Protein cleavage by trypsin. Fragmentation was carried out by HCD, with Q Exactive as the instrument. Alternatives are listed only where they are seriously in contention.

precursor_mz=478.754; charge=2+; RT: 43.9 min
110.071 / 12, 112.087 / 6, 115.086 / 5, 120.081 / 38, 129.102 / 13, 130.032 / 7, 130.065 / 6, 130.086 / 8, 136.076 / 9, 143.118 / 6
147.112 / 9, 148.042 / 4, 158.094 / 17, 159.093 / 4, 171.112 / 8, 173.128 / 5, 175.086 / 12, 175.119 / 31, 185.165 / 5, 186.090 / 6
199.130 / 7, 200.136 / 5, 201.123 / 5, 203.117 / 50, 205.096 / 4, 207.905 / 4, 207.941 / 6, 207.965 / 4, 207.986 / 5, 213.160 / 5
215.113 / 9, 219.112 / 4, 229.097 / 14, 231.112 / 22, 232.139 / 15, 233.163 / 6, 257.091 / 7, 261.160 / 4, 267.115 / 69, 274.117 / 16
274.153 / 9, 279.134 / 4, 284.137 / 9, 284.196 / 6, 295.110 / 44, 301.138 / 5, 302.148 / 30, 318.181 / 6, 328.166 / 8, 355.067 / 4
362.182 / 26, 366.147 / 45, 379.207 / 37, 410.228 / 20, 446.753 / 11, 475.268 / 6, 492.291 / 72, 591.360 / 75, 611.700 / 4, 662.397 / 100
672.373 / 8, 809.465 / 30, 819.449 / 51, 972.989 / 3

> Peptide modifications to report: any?
Yes. What should be reported: oxidation on M1.

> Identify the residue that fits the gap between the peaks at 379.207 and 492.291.
Peak-to-peak difference 113.084; matches leucine or isoleucine (L/I), residue mass 113.084.

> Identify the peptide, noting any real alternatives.
M(+15.99)FAVIFGR
How sure: very strong

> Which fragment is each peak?
| m/z | ion |
|---|---|
| 112.087 | imm R-NH3 |
| 120.081 | imm F |
| 143.118 | int. AV-CO |
| 158.094 | y1-NH3 |
| 171.112 | int. AV |
| 175.119 | y1 |
| 185.165 | int. VI-CO |
| 205.096 | int. FG |
| 213.160 | int. VI |
| 215.113 | y2-NH3 |
| 219.112 | int. FA |
| 231.112 | b2-CH4SO |
| 232.139 | y2 |
| 233.163 | int. IF-CO |
| 261.160 | int. IF |
| 267.115 | a2 |
| 284.196 | int. AVI |
| 295.110 | b2 |
| 302.148 | b3-CH4SO |
| 318.181 | int. FAV |
| 362.182 | y3-NH3 |
| 366.147 | b3 |
| 379.207 | y3 |
| 446.753 | parent-CH4SO++ |
| 475.268 | y4-NH3 |
| 492.291 | y4 |
| 591.360 | y5 |
| 662.397 | y6 |
| 809.465 | y7 |